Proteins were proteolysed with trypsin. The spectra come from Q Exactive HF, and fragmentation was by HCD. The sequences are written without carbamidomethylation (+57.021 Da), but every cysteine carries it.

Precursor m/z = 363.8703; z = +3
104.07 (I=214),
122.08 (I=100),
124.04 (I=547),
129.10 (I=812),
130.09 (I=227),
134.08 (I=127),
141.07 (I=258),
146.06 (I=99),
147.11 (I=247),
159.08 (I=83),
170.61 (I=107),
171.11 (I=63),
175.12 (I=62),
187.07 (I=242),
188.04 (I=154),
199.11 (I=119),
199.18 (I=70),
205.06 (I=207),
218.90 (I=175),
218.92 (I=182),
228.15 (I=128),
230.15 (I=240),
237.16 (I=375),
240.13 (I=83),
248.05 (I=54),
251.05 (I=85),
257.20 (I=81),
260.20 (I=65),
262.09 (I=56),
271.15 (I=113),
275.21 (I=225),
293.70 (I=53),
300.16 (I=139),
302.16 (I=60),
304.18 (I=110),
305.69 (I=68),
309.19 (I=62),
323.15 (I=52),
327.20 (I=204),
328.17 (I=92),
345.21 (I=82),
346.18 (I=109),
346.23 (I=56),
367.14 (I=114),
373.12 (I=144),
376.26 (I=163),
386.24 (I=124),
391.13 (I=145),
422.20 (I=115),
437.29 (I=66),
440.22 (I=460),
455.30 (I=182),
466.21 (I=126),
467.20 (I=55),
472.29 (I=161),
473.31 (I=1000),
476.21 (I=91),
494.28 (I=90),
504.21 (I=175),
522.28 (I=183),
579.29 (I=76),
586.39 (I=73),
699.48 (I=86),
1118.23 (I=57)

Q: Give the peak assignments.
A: y1+ (147.11), y2+ (275.21), y3+ (376.26), y4+ (473.31), y4++ (237.16), y5+ (586.39), y5++ (293.70), y6+ (699.48), b2+ (205.06), b3+ (262.09), b4+ (391.13), b5+ (504.21), y1-H2O+ (129.10), y1-NH3+ (130.09), y2-H2O+ (257.20), y4-H2O+ (455.30), y4-H2O++ (228.15), b2-CH4SO+ (141.07), b4-H2O+ (373.12), b5-CH4SO+ (440.22), a5+ (476.21), internal-GEL (300.16), internal-PTK-H2O (309.19), internal-PTK (327.20)

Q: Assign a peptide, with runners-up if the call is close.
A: GM(+15.99)GELLPTKK (firm)

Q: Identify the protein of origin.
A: Pumilio homolog 2 (PUM2, Q8TB72), residues 14 to 23.

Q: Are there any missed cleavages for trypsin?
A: 1 in total, after K9.

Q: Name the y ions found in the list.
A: y1, y2, y3, y4, y5 and y6.